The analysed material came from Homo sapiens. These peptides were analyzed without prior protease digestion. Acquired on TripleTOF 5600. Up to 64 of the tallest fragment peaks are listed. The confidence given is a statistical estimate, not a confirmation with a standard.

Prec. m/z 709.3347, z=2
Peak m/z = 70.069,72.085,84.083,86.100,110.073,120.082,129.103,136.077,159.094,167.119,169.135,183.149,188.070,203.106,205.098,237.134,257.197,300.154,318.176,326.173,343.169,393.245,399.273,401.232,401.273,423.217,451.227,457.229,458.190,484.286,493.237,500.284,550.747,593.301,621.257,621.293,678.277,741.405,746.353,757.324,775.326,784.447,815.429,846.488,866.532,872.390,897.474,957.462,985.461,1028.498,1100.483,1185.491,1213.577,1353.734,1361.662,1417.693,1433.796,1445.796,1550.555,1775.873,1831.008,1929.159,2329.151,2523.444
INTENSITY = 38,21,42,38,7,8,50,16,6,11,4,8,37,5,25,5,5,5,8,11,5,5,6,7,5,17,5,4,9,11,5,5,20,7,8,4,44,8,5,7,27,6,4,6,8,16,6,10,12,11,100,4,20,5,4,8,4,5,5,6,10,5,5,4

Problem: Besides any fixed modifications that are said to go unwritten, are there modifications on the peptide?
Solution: None.

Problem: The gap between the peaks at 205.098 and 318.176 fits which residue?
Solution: The gap comes to 113.078. The residue that fits is leucine or isoleucine (L/I), residue mass 113.084.

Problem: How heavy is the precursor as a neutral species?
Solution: Computed: 1416.655 Da. Method: (m/z − 1.00728) × 2.

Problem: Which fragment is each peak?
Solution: 205.098 (y1) | 318.176 (y2) | 343.169 (b3) | 458.190 (b4) | 621.257 (b5) | 678.277 (b6) | 775.326 (b7) | 872.390 (b8) | 985.461 (b9) | 493.237 (b9²⁺) | 1100.483 (b10) | 550.747 (b10²⁺) | 1213.577 (b11) | 757.324 (b7-H2O) | 423.217 (internal PPID) | 136.077 (Imm-Y) | 159.094 (Imm-W)

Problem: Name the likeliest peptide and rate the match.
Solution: GERDYGPPIDLW
Conf.: 0.99

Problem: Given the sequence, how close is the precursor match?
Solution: With a calculated m/z of 709.3410, the error comes to -8.8 ppm.